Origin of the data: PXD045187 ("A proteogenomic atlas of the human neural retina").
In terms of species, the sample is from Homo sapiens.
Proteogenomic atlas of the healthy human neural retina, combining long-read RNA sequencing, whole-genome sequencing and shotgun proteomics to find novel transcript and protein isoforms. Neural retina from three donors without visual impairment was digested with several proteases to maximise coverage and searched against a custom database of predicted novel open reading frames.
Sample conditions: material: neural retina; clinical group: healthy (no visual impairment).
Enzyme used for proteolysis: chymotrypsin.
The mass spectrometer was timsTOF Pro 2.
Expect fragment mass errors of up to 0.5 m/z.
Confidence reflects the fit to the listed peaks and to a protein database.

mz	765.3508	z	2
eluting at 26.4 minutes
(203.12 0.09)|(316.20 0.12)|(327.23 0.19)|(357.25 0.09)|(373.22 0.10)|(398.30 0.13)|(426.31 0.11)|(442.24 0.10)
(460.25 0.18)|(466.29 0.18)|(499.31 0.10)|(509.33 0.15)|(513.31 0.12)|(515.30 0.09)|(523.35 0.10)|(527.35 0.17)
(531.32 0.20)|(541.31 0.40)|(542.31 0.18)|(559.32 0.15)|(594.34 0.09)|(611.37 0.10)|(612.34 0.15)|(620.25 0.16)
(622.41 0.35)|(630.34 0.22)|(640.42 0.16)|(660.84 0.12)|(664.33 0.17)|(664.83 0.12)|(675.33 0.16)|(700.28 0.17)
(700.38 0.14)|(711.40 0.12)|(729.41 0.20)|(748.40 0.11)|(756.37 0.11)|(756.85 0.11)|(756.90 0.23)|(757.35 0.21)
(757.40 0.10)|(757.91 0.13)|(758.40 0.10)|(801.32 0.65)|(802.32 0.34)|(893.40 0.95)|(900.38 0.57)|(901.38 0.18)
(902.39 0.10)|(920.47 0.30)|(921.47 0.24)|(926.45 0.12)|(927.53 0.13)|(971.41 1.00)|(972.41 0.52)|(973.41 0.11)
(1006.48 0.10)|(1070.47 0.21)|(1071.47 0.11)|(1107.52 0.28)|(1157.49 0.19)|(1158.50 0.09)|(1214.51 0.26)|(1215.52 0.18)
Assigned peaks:
700.28,y6
801.32,y7 +T
900.38,y8 +V
971.41,y9 +A
1070.47,y10 +V
1157.49,y11 +S
1214.51,y12 +G
664.33,y13^2+ +L
203.12,b2 +MA
316.20,b3 +L
373.22,b4 +G
460.25,b5 +S
559.32,b6 +V
630.34,b7 +A
729.41,b8 +V
442.24,b5-H2O
541.31,b6-H2O
612.34,b7-H2O
711.40,b8-H2O
531.32,a6
756.37,p-H2O^2+
542.31,b6-H2O isotope
802.32,y7 isotope
901.38,y8 isotope
972.41,y9 isotope
1071.47,y10 isotope
1158.50,y11 isotope
1215.52,y12 isotope
Best match: MALGSVAVTKDDGCY
Estimated confidence: 0.99
Next best: none found
Monoisotopic mass: 1528.6902 Da
Mass error: -2.0 ppm
Intensity explained: 53%
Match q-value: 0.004
Neutral mass: 1528.687 Da
Order not shown by the fragments: M1-A2, K10-Y15